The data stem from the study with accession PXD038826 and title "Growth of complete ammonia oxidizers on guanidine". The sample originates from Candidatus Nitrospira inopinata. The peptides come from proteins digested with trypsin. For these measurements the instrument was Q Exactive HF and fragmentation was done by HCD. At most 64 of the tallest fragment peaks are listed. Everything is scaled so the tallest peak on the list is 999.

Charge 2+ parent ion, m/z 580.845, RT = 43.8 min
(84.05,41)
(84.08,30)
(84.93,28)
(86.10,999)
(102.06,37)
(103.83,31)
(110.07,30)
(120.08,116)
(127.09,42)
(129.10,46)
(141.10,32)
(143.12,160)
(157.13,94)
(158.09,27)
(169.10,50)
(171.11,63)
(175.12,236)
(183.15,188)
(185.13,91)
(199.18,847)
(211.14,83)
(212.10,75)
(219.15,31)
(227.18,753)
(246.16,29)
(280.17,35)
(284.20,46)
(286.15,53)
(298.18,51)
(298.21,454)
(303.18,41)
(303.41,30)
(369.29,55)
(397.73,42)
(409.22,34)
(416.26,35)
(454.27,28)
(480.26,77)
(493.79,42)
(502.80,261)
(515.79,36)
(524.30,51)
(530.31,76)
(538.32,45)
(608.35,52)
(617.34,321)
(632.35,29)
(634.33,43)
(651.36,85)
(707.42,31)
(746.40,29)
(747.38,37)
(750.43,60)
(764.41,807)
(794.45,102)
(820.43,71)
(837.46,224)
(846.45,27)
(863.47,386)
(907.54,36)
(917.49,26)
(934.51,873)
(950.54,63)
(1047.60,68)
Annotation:
86.10	Imm-L/I
934.51	y8
199.18	a2
764.41	y6
227.18	b2
298.21	b3
863.47	y7
617.34	y5
175.12	y1
143.12	int(AV-CO)
120.08	Imm-F
157.13	int(LA-CO)
185.13	int(LA)
530.31	y4
1047.60	y9
171.11	int(AV)
286.15	y2-NH3
524.30	y9++
284.20	int(LAV)
303.18	y2
84.05	Imm-Q-NH3
747.38	y6-NH3
515.79	y9-NH3++
416.26	y3
746.40	y6-H2O
846.45	y7-NH3
158.09	y1-NH3
917.49	y8-NH3
Interpretation: LLAVFSNLQR
Confidence: almost certain
PTMs: none; Chemical formula: C53H89N15O14; Calculated mass: 1159.6713 Da; Bond coverage: 9 of 9; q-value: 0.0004; Taxon: Candidatus Nitrospira; Measured neutral mass: 1159.675 Da; Order not shown by the fragments: none